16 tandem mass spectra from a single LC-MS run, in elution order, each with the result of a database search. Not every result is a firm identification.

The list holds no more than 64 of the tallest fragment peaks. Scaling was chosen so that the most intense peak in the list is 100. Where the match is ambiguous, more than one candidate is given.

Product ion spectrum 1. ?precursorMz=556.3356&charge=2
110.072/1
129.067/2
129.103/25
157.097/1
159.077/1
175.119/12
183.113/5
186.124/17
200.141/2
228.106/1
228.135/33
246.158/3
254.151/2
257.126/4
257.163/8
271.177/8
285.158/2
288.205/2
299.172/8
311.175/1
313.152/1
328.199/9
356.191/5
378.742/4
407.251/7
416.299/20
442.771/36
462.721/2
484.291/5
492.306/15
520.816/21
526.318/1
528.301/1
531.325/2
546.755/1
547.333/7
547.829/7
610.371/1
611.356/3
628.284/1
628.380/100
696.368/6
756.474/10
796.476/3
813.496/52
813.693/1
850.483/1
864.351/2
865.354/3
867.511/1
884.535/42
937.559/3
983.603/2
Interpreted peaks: 129.07 b2, 129.10 GV-CO internal, 157.10 GV internal, 175.12 y1, 186.12 GK internal, 200.14 a3, 228.14 b3, 257.16 AGK internal, 271.18 y2-NH3, 285.16 GVAG internal, 288.21 y2, 299.17 b4, 328.20 a5, 356.19 b5, 378.74 y6^2, 407.25 y7^2, 416.30 y3, 442.77 y8^2, 484.29 b6, 492.31 y9^2, 520.82 y10^2, 531.33 y4, 547.33 prec-H2O^2, 610.37 y5-H2O, 611.36 y5-NH3, 628.38 y5, 696.37 b8, 756.47 y6, 796.48 y7-NH3, 813.50 y7, 867.51 y8-NH3, 884.54 y8, 983.60 y9
Candidate: AGVAGKPDKLR, probability 99%

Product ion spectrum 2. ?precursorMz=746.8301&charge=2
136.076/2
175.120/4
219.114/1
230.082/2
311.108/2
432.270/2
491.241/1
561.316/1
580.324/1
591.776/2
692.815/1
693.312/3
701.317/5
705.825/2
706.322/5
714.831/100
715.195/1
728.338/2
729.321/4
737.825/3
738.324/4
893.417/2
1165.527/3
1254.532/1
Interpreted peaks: 136.08 immonium Y, 175.12 y1, 311.11 b2, 432.27 y3, 491.24 y8^2, 561.32 y4, 591.78 y10^2, 714.83 prec-CH4SO^2, 737.83 prec-H2O^2, 738.32 prec-NH3^2, 893.42 y7-NH3, 1165.53 y10-NH3
Candidate: YM(+15.99)SNAGYEETRR, probability 90%

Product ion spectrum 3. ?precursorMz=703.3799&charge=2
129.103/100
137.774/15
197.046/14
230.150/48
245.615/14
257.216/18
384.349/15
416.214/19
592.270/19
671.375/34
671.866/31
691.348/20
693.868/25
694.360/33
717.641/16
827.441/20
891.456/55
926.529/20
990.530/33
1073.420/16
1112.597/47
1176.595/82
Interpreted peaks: 129.10 y1-H2O, 230.15 b2, 416.21 b4, 592.27 y6, 671.38 prec-CH4SO^2, 691.35 y7, 694.36 prec-H2O^2, 891.46 y9, 926.53 y10-CH4SO, 990.53 y10, 1112.60 y12-CH4SO, 1176.60 y12
Candidate: TKGEVTVVSM(+15.99)GGPK, probability 90%

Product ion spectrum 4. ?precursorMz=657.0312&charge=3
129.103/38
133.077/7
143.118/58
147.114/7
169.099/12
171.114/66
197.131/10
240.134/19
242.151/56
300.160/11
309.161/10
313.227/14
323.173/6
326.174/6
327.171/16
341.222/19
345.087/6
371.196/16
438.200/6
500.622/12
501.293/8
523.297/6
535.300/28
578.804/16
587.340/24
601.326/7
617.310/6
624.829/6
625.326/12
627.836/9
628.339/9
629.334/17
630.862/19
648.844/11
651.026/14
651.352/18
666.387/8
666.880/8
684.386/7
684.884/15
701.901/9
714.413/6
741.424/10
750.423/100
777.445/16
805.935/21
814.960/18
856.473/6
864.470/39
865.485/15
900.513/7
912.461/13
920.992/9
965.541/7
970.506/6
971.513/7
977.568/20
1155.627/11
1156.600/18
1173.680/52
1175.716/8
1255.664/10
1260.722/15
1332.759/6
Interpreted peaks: 129.10 y1-H2O, 143.12 a2, 147.11 y1, 169.10 PA internal, 171.11 b2, 197.13 PV internal, 240.13 PAA internal, 242.15 b3, 300.16 AVE internal, 313.23 a4, 326.17 VEP internal, 327.17 PAAS internal, 341.22 b4, 535.30 y5, 587.34 y12^2, 630.86 y13^2, 651.03 prec-H2O^3, 651.35 prec-NH3^3, 666.39 y14^2, 701.90 y15^2, 741.42 y16-H2O^2, 750.42 y16^2, 777.45 y8, 805.94 y17-H2O^2, 814.96 y17^2, 864.47 y9, 977.57 y10, 1173.68 y12, 1260.72 y13
Candidate: AVAVEPAASPVLSGGKPGPHK, probability 90%

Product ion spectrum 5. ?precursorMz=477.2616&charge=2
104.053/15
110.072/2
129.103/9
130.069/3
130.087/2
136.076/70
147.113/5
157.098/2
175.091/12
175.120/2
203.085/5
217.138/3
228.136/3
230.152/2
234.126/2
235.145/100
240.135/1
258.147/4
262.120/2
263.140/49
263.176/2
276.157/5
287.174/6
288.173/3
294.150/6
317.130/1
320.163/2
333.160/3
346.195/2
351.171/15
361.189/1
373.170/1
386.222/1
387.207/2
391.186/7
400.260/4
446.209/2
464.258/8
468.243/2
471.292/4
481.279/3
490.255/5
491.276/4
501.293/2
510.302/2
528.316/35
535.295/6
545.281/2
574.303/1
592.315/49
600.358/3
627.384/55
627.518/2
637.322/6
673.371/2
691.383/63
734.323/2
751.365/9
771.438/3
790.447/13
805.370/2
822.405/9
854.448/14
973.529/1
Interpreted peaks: 104.05 immonium M, 129.10 y1-H2O, 130.09 y1-NH3, 136.08 immonium Y, 147.11 y1, 157.10 VG internal, 228.14 VGA internal, 230.15 y2-CH4SO, 235.15 a2, 263.14 b2, 287.17 y3-CH4SO, 294.15 y2, 320.16 YVG internal, 333.16 y3-H2O, 346.20 y7^2, 351.17 y3, 400.26 y4-CH4SO, 464.26 y4, 471.29 y5-CH4SO, 528.32 y6-CH4SO, 535.30 y5, 592.32 y6, 627.38 y7-CH4SO, 691.38 y7, 790.45 y8-CH4SO, 854.45 y8
Candidate: VYVGALGM(+15.99)K, probability 99%
Another precursor seems to contribute: MANFVDEK, charge 2, m/z 477.23; its peaks: 203.09 b2, 276.16 y2, 317.13 b3, 391.19 y3, 490.26 y4, 637.32 y5, 751.37 y6, 822.41 y7

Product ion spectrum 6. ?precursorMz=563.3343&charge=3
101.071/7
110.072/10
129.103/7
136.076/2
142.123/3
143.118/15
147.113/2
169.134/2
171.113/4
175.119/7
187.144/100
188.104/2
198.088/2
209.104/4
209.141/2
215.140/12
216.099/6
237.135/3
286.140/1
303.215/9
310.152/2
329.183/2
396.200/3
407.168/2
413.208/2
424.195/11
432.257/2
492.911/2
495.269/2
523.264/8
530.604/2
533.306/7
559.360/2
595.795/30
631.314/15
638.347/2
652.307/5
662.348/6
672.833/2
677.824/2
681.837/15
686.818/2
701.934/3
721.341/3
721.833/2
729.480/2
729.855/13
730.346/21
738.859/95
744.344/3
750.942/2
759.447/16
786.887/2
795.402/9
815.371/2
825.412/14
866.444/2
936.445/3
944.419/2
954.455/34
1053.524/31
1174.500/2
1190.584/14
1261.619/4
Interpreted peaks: 129.10 y1-H2O, 143.12 a2, 147.11 y1, 171.11 b2, 286.14 b3, 559.36 y6, 701.93 y13^2, 750.94 y14-NH3^2, 759.45 y14^2
Candidate: AVDFLREKGLAAAAKK, probability 90%

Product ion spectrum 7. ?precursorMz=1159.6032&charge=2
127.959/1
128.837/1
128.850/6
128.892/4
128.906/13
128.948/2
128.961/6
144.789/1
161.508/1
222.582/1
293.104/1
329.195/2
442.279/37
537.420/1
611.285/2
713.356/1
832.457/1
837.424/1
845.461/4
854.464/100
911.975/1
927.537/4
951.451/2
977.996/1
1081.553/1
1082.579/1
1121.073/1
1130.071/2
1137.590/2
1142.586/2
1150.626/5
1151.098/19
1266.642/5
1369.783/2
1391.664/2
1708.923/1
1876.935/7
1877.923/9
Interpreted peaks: 329.20 y3, 442.28 y4, 611.29 b5, 845.46 y15-H2O^2, 854.46 y15^2, 911.98 y16^2, 927.54 y8, 1151.10 prec-NH3^2, 1391.66 b12, 1876.94 b16, 1877.92 b16 isotope
Candidate: FGKYDPQNPTKDRITDIGPR, probability 90%

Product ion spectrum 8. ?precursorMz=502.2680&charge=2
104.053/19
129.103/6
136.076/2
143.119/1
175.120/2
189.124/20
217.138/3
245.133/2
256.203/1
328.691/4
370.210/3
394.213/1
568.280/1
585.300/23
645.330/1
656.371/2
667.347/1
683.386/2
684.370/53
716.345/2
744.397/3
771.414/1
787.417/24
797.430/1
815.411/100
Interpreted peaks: 104.05 immonium M, 189.12 y2, 217.14 MI-CO internal, 245.13 MI internal, 568.28 b5-NH3, 585.30 b5, 656.37 a6, 667.35 b6-NH3, 684.37 b6, 787.42 a7, 815.41 b7
Candidate: AIREDVMIG, probability 90%

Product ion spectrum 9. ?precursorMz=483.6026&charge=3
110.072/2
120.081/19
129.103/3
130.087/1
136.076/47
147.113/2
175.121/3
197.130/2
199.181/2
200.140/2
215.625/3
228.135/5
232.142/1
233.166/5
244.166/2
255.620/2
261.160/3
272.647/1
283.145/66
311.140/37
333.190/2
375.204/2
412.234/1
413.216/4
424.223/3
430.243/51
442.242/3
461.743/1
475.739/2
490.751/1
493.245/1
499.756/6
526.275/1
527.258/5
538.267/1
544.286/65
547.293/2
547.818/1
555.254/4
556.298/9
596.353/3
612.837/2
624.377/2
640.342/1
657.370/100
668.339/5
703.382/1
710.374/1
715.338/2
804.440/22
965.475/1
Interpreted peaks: 110.07 immonium H, 129.10 y1-H2O, 130.09 y1-NH3, 147.11 y1, 197.13 a2, 442.24 y8^2, 490.75 y9-H2O^2, 499.76 y9^2, 547.29 y10-H2O^2, 556.30 y10^2, 612.84 y11^2, 710.37 b7
Candidate: (-17.03)-QLILDSGAREVHK, probability 90%
Another precursor seems to contribute: YFINPTGR, charge 2, m/z 484.26; its peaks: 175.12 y1, 232.14 y2, 311.14 b2, 333.19 y3, 424.22 b3, 430.24 y4, 538.27 b4, 544.29 y5, 657.37 y6, 804.44 y7

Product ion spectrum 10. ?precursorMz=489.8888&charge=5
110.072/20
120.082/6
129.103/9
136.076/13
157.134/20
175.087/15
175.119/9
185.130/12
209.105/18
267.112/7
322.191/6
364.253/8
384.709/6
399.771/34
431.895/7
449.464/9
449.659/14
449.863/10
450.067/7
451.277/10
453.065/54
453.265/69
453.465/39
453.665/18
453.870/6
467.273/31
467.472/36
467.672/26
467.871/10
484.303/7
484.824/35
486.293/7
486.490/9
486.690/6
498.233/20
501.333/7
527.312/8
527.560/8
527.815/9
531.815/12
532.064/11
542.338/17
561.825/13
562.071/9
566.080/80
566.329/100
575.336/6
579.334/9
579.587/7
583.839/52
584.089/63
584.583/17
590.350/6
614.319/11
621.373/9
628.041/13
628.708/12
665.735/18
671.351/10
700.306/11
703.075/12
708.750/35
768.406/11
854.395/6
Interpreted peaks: 110.07 immonium H, 157.13 a2, 175.12 y1, 185.13 b2, 322.19 b3, 364.25 y6^2, 399.77 y7^2, 453.07 y20^5, 453.27 y20^5 isotope, 453.47 y20^5 2nd isotope, 453.67 y20^5 3rd isotope, 467.27 y21^5, 467.47 y21^5 isotope, 467.67 y21^5 2nd isotope, 467.87 y21^5 3rd isotope, 484.30 y4-NH3, 484.82 y9^2, 501.33 y4, 542.34 y10^2, 590.35 y16^3, 621.37 y12^2, 628.04 y17^3, 665.74 y18^3, 708.75 y19^3
Candidate: IAHEIIERNKGTDGLALIGIRR, probability 99%

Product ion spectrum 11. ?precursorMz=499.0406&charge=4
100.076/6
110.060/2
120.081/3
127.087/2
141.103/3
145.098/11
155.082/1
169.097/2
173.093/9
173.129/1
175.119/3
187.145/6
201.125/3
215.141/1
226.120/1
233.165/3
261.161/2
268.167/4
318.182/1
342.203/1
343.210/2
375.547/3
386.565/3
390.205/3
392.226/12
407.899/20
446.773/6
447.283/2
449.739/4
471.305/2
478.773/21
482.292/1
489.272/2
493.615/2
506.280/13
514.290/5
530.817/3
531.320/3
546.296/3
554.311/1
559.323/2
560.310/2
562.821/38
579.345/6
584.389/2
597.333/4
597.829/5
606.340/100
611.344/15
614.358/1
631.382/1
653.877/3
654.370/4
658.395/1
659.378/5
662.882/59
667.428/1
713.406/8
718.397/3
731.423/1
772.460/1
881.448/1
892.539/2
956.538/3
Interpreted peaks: 120.08 immonium F, 175.12 y1, 233.17 a2, 261.16 b2, 268.17 GLP internal, 342.20 LEV internal, 343.21 y3, 375.55 y10^3, 390.21 b3, 407.90 y11^3, 446.77 y8-CH4SO^2, 471.31 y4, 478.77 y8^2, 482.29 y9-CH4SO^2, 489.27 b4, 514.29 y9^2, 530.82 y10-CH4SO^2, 531.32 y10-CH4SO^2 isotope, 562.82 y10^2, 579.35 y11-CH4SO^2, 584.39 y5, 611.34 y11^2, 631.38 a6, 659.38 b6, 667.43 y6-CH4SO, 731.42 y6, 772.46 b7, 892.54 y8-CH4SO, 956.54 y8
Candidate: FLEVIGLPPAPQM(+15.99)IKAPR, probability 99%

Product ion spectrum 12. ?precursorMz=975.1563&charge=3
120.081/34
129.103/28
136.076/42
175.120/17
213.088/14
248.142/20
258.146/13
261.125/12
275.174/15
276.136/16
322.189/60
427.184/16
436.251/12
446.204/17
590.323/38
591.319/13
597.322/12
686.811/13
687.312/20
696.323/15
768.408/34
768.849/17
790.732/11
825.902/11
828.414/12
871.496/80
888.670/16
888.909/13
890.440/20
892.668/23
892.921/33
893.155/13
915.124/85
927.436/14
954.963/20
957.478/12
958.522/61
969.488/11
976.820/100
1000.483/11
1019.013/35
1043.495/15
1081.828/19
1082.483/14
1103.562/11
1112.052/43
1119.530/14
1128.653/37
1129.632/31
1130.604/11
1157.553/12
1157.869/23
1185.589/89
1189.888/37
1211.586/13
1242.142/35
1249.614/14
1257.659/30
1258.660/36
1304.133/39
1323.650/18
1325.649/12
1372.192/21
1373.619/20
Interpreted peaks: 120.08 immonium F, 129.10 y1-H2O, 136.08 immonium Y, 248.14 a2, 258.15 y2-NH3, 275.17 y2, 276.14 b2, 427.18 PDVD internal, 436.25 y8^2, 590.32 y5, 686.81 b12-H2O^2, 687.31 b12-NH3^2, 768.85 b13-NH3^2, 871.50 y8, 958.52 y9, 969.49 prec-NH3^3, 1043.50 b9-H2O, 1257.66 y12, 1258.66 y12 isotope, 1373.62 b12-NH3
Candidate: QFLGQM(+15.99)DKPDVDYIEGLSPAISIDQK, probability 60%

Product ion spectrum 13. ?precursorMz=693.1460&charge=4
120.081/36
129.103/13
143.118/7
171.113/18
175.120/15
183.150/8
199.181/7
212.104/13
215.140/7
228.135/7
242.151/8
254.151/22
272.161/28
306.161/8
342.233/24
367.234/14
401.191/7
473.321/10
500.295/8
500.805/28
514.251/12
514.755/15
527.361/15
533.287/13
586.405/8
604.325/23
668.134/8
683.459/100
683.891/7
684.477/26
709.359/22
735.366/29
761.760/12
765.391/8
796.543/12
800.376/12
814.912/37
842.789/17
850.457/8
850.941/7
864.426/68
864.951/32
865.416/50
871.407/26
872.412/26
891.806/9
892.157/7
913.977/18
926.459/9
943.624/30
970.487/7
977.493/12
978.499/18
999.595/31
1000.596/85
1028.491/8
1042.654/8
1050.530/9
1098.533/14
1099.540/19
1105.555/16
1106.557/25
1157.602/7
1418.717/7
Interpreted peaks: 120.08 immonium F, 171.11 a2, 175.12 y1, 242.15 a3, 342.23 y6^2, 473.32 y4, 514.25 b9-NH3^2, 514.76 b9-NH3^2 isotope, 586.41 y5, 683.46 y6, 709.36 b12^2, 796.54 y7, 814.91 b14^2, 913.98 b16^2, 978.50 b17-H2O^2, 1157.60 b10
Candidate: TPAEFNEVRLPYPNVVFIPLGKLR, probability 90%
Another precursor seems to contribute: AGNKGWDAAVGAIEMANLMR, charge 3, m/z 692.35; its peaks: 306.16 y2, 533.29 y4, 604.33 y5, 735.37 y6, 800.38 b8, 871.41 b9, 977.49 y8, 1098.53 b12, 1105.56 y10

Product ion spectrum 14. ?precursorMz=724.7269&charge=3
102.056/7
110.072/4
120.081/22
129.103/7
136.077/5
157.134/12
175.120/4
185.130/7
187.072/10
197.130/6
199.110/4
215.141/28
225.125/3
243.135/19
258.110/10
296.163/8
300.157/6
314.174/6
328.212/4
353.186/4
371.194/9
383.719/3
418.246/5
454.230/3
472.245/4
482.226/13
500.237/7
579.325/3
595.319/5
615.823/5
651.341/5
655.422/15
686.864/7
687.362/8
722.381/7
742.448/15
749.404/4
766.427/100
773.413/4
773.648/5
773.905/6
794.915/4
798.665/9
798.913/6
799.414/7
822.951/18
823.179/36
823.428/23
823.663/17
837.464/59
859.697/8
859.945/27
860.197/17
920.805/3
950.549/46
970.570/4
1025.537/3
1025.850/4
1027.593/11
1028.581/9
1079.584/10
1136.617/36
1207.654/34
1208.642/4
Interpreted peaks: 102.06 immonium E, 120.08 immonium F, 129.10 y1-H2O, 328.21 y6^2, 655.42 y6, 742.45 y7, 749.40 y14^2, 822.95 y15^2, 970.57 y9, 1027.59 y10
Candidate: AQGGTLFLDEIGDISPALQVK, probability 90%

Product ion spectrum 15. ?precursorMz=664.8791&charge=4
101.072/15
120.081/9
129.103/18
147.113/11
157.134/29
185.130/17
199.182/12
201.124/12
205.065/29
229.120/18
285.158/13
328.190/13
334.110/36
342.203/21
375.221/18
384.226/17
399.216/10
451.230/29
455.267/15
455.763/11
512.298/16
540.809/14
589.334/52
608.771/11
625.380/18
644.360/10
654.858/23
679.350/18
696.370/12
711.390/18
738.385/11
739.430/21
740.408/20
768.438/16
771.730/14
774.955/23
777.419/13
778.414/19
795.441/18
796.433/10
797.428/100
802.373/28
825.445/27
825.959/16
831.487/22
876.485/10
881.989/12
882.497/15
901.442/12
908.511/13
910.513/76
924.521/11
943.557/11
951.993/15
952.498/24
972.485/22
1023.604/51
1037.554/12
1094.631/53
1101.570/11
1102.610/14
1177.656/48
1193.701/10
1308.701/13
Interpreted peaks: 101.07 a1, 129.10 y1-H2O, 147.11 y1, 328.19 VLD internal, 342.20 LDI internal, 455.27 IIMP internal, 512.30 y14^3, 540.81 y10^2, 589.33 y11^2, 654.86 y12^2, 679.35 b6-NH3, 696.37 b6, 711.39 y13^2, 740.41 b13^2, 777.42 b7-H2O, 778.41 b7-NH3, 795.44 b7, 825.45 y15^2, 876.49 b8-H2O, 881.99 y16^2, 882.50 y16^2 isotope, 943.56 y9, 1177.66 y11, 1308.70 y12
Candidate: QQKPDVVVLDIIMPHLDGIGVLEK, probability 90%

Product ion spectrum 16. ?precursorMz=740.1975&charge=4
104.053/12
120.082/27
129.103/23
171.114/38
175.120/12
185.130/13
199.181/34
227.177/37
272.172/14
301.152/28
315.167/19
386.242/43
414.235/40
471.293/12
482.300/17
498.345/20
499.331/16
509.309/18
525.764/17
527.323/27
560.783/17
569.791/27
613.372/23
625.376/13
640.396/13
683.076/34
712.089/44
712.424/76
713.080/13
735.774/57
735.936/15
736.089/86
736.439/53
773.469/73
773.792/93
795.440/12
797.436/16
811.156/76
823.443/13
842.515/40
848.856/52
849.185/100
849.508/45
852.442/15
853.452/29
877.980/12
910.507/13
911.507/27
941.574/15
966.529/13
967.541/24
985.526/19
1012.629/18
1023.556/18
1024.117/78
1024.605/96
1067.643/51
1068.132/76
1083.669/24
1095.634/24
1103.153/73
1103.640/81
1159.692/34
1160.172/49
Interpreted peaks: 171.11 b2, 175.12 y1, 272.17 y2, 301.15 GSGV internal, 315.17 b4, 386.24 a5, 414.24 b5, 471.29 y8^2, 498.35 y4, 499.33 a6, 509.31 b6-H2O, 527.32 b6, 613.37 y5, 640.40 b7, 683.08 y19^3, 712.09 y20^3, 712.42 y20^3 isotope, 735.77 y21^3, 735.94 prec-NH3^4, 773.47 y22^3, 811.16 y23^3, 842.52 y7, 848.86 y24^3, 849.19 y24^3 isotope, 941.57 y8, 1012.63 y9, 1024.12 y19^2, 1067.64 y20^2, 1083.67 y10, 1103.15 y21^2, 1159.69 y22^2
Candidate: LGSGVILLASPVGERVNLVAAVTKDLLPR, probability 99%

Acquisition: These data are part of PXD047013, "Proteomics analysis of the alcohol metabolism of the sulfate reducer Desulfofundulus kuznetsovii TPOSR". Sample origin: Desulfofundulus sp. TPOSR. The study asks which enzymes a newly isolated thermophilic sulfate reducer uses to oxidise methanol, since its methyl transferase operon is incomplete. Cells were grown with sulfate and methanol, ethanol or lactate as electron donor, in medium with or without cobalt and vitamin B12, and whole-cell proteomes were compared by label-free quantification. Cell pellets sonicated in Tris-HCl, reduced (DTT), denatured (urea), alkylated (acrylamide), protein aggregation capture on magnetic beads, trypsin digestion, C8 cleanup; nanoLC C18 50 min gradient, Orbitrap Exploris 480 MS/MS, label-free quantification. The proteins were cleaved with trypsin. Precursors were fragmented using HCD; instrument: Orbitrap Exploris 480.